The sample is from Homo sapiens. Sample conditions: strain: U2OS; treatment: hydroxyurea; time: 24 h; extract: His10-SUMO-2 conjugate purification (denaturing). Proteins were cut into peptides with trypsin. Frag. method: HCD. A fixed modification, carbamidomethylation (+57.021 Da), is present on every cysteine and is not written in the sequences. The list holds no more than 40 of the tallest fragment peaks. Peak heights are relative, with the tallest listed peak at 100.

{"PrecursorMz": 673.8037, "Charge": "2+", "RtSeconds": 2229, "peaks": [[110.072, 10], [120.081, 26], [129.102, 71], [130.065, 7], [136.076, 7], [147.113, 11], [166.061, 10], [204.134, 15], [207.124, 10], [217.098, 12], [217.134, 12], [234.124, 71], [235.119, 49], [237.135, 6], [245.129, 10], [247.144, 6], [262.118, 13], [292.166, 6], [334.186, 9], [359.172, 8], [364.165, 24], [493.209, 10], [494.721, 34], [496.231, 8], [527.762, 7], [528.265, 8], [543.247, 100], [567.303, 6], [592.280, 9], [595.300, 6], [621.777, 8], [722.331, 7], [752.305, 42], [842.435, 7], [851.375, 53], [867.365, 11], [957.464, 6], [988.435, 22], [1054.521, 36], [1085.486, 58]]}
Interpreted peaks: 147.113 y1 | 204.134 y2 | 364.165 y3 | 493.209 y4 | 592.280 y5 | 752.305 y6 | 851.375 y7 | 988.435 y8 | 494.721 y8^2 | 1085.486 y9 | 543.247 y9^2 | 262.118 b2 | 359.172 b3 | 496.231 b4 | 595.300 b5 | 129.102 y1-H2O | 234.124 a2 | 567.303 a5 | 207.124 int(PH-CO) | 217.134 int(FP-CO) | 235.119 int(PH) | 237.135 int(HV) | 245.129 int(FP) | 334.186 int(PHV) | 722.331 int(PHVCVE) | 110.072 imm. H | 120.081 imm. F
Candidates, best first: {"NFPHVCVECGK": 0.99}
Modifications: only the fixed ones | Calculated monoisotopic mass: 1345.5907 Da | Share of listed intensity explained: 84% | Backbone bonds with an ion: 9 of 10 | Taxon: Homo sapiens